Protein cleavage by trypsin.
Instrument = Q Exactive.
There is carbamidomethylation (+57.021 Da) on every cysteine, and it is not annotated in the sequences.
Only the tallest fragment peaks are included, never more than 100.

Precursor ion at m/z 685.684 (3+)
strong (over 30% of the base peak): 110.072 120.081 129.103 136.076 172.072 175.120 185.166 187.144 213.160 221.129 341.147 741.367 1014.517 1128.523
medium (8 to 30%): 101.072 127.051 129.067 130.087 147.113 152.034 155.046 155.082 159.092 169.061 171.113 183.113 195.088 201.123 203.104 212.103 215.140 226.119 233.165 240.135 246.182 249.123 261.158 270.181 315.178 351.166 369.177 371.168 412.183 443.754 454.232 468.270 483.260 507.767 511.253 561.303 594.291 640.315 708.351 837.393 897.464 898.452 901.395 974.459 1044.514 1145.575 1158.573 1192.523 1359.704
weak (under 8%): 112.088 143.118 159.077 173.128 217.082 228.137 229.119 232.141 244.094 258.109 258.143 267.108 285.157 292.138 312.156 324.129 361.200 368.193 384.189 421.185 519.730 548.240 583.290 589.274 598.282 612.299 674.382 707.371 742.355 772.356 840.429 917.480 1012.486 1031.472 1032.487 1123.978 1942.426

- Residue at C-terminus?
  Arginine [R].

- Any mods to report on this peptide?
  No, none.

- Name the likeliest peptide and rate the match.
  * GQPGADAVTLTFGVTGDVHGR (99%)

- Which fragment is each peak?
  - imm. Q, 101.072
- imm. H, 110.072
- imm. R-NH3, 112.088
- imm. F, 120.081
- b2-NH3, 169.061
- y1, 175.120
- internal-PGA, 226.119
- y2, 232.141
- internal-GVT-H2O, 240.135
- internal-GAD, 244.094
- internal-ADA, 258.109
- internal-GVT, 258.143
- internal-PGAD, 341.147
- internal-PGADA, 412.183
- y4, 468.270
- internal-PGADAV, 511.253
- y5, 583.290
- y6, 640.315
- y7, 741.367
- y8, 840.429
- y9, 897.464
- y10, 1044.514
- y11-NH3, 1128.523
- y11, 1145.575
- b12, 1158.573
- y13, 1359.704

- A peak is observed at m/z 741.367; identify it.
  m/z 741.367, ion y7, the last 7 residues (TGDVHGR), charge 1+.

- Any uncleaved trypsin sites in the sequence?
  Missed sites: 0.

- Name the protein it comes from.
  2',3'-cyclic-nucleotide 2'-phosphodiesterase/3'-nucleotidase (HMPREF9195_00555, A0AA87TFS9, Treponema medium), residues 60 to 80.